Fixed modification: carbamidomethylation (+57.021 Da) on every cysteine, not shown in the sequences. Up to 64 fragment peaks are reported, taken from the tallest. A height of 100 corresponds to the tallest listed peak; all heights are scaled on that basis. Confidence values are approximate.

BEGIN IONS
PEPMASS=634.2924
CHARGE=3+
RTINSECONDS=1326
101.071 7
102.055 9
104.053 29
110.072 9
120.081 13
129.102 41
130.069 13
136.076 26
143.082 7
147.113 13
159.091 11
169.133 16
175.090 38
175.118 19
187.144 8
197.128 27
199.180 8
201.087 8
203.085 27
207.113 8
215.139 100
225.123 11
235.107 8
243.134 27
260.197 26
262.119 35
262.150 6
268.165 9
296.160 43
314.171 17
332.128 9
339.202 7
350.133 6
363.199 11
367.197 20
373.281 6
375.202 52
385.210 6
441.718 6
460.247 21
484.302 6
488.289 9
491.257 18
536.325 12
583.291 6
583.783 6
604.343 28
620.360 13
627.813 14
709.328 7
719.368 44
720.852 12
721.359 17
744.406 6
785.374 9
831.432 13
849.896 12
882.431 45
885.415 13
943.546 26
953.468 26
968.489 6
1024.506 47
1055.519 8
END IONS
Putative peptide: MAEEWAQSHSGNLPSTR - 99%
Formula: C79H121N25O28S; Mass error: +1.1 ppm; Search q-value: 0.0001
Matched peaks: {"101.071": "immonium Q", "102.055": "immonium E", "104.053": "immonium M", "110.072": "immonium H", "159.091": "immonium W", "175.090": "a2", "175.118": "y1", "203.085": "b2", "332.128": "b3", "363.199": "y3", "460.247": "y4", "583.291": "y11-H2O^2+", "583.783": "y11-NH3^2+", "627.813": "y12^2+", "720.852": "y13^2+", "721.359": "y13^2+ isotope", "744.406": "y7", "785.374": "y14^2+", "831.432": "y8", "849.896": "y15^2+", "885.415": "y16^2+", "968.489": "y9", "1055.519": "y10"}

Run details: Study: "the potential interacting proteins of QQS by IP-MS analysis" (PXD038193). Organism(s): Arabidopsis thaliana. Protease for the digest: trypsin. Tandem mass spectra were obtained on LTQ by means of HCD fragmentation.